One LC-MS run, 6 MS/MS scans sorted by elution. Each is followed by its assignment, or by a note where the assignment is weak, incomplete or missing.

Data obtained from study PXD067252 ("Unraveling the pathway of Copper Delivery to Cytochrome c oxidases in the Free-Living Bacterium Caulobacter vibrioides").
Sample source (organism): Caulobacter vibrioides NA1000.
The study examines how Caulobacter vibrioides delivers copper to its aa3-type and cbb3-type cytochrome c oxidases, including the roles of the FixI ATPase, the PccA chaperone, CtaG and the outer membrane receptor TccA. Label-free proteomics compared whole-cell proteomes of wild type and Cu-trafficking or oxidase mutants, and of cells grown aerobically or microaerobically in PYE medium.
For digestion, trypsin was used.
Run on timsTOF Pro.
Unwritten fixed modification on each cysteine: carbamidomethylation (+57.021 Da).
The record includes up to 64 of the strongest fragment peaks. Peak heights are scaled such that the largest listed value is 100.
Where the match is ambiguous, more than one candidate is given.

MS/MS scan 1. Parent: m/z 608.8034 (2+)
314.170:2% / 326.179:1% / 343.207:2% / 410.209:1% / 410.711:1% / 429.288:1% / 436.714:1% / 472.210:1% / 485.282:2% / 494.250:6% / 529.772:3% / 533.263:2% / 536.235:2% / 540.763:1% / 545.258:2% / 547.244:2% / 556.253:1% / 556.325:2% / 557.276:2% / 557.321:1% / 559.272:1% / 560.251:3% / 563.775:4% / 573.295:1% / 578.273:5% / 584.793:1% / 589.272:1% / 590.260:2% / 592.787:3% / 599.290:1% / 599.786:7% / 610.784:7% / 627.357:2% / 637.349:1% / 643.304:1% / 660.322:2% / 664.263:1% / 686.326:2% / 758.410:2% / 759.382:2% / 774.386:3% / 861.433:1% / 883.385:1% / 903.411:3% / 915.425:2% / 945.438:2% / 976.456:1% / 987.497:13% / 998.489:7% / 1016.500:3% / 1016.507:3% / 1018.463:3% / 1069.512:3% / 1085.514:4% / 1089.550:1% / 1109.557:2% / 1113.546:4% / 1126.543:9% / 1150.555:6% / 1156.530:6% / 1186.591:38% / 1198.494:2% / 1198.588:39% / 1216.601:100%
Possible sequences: unassigned

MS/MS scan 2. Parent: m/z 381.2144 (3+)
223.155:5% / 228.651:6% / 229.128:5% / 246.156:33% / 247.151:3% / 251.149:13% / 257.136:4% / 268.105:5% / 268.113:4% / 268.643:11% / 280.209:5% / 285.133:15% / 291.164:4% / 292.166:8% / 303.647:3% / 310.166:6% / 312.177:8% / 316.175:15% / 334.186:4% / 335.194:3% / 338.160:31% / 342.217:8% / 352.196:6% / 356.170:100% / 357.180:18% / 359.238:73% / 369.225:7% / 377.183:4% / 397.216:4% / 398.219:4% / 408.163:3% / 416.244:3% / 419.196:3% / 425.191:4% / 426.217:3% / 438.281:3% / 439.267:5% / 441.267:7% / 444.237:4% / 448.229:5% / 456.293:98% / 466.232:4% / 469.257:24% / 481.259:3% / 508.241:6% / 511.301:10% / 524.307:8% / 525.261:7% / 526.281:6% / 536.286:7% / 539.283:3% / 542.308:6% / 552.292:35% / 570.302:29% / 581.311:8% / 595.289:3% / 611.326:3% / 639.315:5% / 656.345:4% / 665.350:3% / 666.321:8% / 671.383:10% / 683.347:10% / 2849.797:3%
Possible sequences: no reliable match
Several fragments fit a peptide of similar m/z: AFHLTNPIAR, charge 3, m/z 380.55; its peaks: y2 (246.16); b3 (356.17); y3 (359.24); y4 (456.29); b4 (469.26); b5 (570.30); y6 (671.38)

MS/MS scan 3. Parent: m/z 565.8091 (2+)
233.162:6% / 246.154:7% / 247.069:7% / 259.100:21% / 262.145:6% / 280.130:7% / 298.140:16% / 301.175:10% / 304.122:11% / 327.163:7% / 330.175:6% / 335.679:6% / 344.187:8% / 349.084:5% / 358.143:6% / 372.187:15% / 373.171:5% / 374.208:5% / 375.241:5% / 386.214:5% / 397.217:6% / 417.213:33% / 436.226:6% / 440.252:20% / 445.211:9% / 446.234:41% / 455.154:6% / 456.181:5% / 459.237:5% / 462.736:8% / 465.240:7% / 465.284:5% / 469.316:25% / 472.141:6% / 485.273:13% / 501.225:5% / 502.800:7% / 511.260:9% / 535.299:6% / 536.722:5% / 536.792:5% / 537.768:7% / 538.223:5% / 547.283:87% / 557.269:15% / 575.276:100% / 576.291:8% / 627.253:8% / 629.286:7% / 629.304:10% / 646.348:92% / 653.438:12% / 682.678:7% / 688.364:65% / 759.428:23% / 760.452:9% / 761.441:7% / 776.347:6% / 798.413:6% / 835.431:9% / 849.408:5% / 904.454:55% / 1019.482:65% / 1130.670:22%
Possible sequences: none found

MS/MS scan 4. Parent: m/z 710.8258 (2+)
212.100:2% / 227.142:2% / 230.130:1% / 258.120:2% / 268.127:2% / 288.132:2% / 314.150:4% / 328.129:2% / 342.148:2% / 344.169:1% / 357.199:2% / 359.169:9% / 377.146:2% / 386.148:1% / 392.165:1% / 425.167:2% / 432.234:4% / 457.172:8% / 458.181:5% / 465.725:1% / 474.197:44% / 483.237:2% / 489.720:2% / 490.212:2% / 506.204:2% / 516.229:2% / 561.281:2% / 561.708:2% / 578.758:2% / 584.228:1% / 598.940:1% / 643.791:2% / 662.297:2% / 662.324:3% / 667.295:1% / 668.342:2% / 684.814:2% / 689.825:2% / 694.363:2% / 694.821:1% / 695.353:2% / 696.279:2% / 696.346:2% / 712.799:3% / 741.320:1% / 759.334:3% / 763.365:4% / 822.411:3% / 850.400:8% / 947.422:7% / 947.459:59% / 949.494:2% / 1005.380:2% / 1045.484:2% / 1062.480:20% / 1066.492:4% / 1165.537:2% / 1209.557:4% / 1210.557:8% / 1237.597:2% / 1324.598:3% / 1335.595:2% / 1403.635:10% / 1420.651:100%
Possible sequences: unidentified

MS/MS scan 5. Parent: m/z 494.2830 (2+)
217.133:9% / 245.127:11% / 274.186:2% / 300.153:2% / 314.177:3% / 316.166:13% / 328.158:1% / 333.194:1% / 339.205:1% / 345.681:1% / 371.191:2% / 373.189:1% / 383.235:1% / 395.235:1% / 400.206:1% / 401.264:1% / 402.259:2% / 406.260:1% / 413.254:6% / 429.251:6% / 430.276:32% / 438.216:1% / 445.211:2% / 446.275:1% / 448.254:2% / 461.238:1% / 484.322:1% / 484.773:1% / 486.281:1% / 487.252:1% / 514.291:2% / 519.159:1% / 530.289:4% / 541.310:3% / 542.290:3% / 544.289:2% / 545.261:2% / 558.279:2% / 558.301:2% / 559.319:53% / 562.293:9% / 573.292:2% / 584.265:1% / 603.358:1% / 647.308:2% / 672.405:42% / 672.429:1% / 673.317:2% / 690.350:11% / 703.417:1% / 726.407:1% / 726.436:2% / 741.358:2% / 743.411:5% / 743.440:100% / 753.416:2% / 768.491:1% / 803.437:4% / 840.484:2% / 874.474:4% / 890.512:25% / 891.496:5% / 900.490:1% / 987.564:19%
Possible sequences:
* PFAIEGVVR: 90%
Calculated mass: 986.5549 Da
Interpreted peaks: a2 (217.13); b2 (245.13); y2 (274.19); int. IEG (300.15); b3 (316.17); int. AIEG (371.19); y4-NH3 (413.25); b4 (429.25); y4 (430.28); int. FAIE (461.24); y5-H2O (541.31); y5-NH3 (542.29); b5 (558.30); y5 (559.32); y6 (672.41); y7-NH3 (726.41); y7 (743.44); y8 (890.51); precursor (987.56)

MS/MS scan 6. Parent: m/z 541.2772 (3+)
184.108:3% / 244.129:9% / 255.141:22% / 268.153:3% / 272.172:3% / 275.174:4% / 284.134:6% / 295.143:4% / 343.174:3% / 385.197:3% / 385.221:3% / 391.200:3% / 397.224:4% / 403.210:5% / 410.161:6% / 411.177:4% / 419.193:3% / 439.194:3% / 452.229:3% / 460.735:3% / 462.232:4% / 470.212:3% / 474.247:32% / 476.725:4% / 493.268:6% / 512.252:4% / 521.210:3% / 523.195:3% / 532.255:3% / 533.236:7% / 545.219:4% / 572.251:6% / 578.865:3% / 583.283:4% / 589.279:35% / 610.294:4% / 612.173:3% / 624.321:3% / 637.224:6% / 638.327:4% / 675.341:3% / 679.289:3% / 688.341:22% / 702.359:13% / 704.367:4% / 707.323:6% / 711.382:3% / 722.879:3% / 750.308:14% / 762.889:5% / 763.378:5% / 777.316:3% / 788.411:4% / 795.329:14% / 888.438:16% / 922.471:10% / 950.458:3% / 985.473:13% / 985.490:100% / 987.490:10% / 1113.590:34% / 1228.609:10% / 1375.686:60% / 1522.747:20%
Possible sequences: no confident match